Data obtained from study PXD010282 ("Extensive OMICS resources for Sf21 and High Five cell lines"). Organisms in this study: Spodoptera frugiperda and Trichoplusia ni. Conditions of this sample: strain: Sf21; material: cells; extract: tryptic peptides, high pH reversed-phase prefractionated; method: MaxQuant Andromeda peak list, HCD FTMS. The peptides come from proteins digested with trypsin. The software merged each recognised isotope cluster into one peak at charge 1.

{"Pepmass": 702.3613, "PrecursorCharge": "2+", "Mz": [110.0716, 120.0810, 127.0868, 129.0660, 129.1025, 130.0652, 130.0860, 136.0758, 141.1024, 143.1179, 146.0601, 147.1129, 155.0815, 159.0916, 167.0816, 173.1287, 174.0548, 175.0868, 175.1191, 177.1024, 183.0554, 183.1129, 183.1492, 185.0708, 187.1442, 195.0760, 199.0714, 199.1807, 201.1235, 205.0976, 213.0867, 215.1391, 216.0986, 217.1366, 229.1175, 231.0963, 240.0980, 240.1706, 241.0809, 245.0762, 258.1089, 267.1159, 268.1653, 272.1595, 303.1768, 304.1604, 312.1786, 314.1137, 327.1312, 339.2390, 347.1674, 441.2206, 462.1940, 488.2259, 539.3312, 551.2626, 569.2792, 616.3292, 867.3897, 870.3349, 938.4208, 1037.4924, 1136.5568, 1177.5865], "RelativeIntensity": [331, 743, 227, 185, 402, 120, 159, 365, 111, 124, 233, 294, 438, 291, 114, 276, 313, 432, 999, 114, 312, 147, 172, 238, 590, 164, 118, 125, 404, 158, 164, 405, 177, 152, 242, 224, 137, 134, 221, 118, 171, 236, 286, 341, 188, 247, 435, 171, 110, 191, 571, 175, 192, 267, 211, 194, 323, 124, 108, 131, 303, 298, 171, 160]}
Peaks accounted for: 127.09 (a2); 136.08 (Y immonium); 155.08 (b2); 175.12 (y1); 240.17 (a3); 268.17 (b3); 347.17 (y3); 462.19 (y4); 867.39 (y7); 938.42 (y8); 1037.49 (y9); 1136.56 (y10)
Best candidate: GPIVVAEYLN[+0.9840]GDR (very strong)
PTMs: deamidation on N10 | Formula: C62H98N16O21 | Mass error: -0.9 ppm | Share of listed intensity explained: 25% | Bond coverage: 8 of 12 | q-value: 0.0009 | Taxon: Spodoptera frugiperda | Observed mass: 1402.708 Da | Order not fixed by the main ion series: G1-P2, E7-L9, G11-D12